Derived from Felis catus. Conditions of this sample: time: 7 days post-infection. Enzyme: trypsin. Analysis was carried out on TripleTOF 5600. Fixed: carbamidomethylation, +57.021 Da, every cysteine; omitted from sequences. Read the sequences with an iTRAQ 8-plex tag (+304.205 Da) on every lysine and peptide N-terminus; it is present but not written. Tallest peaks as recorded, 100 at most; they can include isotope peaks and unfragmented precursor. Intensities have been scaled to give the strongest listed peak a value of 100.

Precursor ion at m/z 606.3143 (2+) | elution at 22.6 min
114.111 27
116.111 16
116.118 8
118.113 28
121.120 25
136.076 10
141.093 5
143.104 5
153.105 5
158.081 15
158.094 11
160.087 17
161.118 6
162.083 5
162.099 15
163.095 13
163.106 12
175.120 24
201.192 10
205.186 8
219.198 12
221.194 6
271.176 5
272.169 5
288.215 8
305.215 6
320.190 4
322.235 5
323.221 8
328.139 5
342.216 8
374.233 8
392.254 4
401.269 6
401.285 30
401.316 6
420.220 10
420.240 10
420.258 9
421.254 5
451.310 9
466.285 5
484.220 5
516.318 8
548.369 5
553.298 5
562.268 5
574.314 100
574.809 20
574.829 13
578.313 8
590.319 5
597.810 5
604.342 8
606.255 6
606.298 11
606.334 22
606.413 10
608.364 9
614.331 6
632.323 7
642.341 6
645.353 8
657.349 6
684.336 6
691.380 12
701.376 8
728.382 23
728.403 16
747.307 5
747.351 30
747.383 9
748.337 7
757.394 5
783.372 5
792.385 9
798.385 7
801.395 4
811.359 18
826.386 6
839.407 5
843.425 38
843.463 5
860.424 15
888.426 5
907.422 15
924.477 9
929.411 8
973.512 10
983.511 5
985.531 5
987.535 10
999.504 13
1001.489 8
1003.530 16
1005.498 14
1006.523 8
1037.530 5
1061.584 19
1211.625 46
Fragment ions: reporter ion 114.11 | reporter ion 116.11 | reporter ion 116.12 | reporter ion 118.11 | reporter ion 121.12 | y1-NH3 158.09 | y1 175.12 | y2-NH3 271.18 | intact tag 305.22 | a1 392.25 | y3 401.29 | b1 420.24 | y4 516.32 | p-NH3(2+) 597.81 | b3-CH4SO 632.32 | y5 645.35 | b4-CH4SO 747.35 | y6 792.39 | b4 811.36 | b6-CH4SO 973.51 | b6 1037.53 | p 1211.63
Peptide matches:
* DM(ox)EDLLR, 90%
Modified residues: oxidation on M2
Chemical formula: C43[13C]7H86N13[15N]O18S
Backbone bonds with an ion: 5 of 6
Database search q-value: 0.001
From protein: Rho guanine nucleotide exchange factor 1 (ARHGEF1, A0ABI7ZHQ3)
Residues: 688-694
Species: Felis catus
Observed mass: 1210.614 Da
Residues the ladder does not order: none